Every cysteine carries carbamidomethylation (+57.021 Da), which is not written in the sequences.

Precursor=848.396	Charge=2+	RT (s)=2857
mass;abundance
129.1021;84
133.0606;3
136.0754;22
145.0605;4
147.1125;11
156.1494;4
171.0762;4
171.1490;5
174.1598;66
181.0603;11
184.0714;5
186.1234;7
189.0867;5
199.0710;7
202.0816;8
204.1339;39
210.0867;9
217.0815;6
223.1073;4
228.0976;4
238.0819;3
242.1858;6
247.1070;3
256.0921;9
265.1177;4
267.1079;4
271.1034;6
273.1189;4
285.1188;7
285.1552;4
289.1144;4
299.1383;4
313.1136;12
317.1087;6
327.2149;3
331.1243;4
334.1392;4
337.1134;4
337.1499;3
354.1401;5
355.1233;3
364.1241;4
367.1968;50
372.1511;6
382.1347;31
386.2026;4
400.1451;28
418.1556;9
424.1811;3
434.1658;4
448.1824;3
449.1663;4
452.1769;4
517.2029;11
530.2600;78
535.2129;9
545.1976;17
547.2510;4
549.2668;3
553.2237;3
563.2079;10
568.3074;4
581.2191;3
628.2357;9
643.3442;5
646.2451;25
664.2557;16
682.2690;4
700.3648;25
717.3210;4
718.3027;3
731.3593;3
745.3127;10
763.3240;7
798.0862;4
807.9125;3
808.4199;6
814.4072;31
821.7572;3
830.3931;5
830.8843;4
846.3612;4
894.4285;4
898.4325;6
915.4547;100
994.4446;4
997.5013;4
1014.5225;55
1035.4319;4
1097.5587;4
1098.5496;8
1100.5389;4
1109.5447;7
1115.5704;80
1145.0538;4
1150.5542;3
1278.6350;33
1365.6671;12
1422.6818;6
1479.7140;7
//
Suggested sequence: ESGGSYTVTNGIYYGK [confident, 99%]
Modifications: none
Calculated mass: 1694.7788 Da
Matched intensity: 69%
Measured neutral mass: 1694.777 Da
Explained peaks: y8 = 915.4547, y1-H2O = 129.1021, y10 = 1115.5704, y4 = 530.2600, y9 = 1014.5225, y3 = 367.1968, y2 = 204.1339, y11 = 1278.6350, y7 = 814.4072, b5-H2O = 400.1451, y6 = 700.3648, immonium Y = 136.0754, b7-H2O = 664.2557, y12 = 1365.6671, b4-H2O = 313.1136, y1 = 147.1125, b6-H2O = 563.2079, b3-H2O = 256.0921, b5 = 418.1556, internal SGG = 202.0816, y10-NH3 = 1098.5496, b8-H2O = 763.3240, b2-H2O = 199.0710, y2-H2O = 186.1234, y14 = 1479.7140, y8-NH3 = 898.4325, y13 = 1422.6818, b2 = 217.0815, a2 = 189.0867, internal SGG-H2O = 184.0714, y5 = 643.3442, b4 = 331.1243, internal TNGI = 386.2026, internal YT = 265.1177, internal SGGS = 289.1144, b11-H2O = 1035.4319, internal TNG = 273.1189, y10-H2O = 1097.5587, y9-NH3 = 997.5013, b7 = 682.2690, internal NGI = 285.1552, internal SG = 145.0605, b6 = 581.2191, y14-H2O^2 = 731.3593, a6 = 553.2237, internal YT-H2O = 247.1070

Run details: The peptides result from digestion with trypsin. Spectrometer: Q Exactive HF.